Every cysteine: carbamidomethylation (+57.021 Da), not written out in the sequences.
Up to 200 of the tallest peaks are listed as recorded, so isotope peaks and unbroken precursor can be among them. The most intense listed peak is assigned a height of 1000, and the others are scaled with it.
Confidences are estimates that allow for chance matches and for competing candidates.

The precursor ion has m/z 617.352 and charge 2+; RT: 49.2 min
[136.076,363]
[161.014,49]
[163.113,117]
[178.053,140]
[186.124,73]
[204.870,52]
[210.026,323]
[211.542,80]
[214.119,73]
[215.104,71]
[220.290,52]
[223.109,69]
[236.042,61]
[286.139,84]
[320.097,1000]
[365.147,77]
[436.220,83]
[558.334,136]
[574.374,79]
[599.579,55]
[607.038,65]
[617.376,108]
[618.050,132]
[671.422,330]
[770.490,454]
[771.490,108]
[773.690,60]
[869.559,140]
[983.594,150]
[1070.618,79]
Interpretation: YSNVVINLVGR
Chance of being right: 0.99
Modified residues: none; Formula: C55H92N16O16; Matched intensity: 42%; Cleavages seen: 5 of 10; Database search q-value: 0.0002; Measured neutral mass: 1232.689 Da
Fragment ions:
m/z 558.334: y(5)
m/z 671.422: y(6)
m/z 770.490: y(7)
m/z 869.559: y(8)
m/z 983.594: y(9)
m/z 365.147: b(3)
m/z 223.109: a(2)
m/z 186.124: int. NV-CO
m/z 214.119: int. NV
m/z 136.076: imm(Y)
m/z 771.490: y(7) M+1

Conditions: Peptides were generated by digestion with trypsin. The spectra come from Q Exactive, and fragmentation was by HCD.